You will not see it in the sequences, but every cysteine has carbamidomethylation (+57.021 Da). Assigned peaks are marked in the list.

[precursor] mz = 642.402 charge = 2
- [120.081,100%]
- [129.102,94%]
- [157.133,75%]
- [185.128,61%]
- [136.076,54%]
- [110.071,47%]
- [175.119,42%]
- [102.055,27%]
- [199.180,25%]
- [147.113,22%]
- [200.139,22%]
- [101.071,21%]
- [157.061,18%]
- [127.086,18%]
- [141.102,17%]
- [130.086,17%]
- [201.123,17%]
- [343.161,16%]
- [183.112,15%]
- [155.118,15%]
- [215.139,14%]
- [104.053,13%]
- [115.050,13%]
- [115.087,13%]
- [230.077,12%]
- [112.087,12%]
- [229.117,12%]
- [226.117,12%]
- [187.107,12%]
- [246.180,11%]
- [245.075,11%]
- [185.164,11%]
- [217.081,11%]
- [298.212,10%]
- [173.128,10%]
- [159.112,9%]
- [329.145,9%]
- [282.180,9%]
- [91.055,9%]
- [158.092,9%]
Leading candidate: none found

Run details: Cleavage enzyme: trypsin. How were the ions fragmented? By HCD.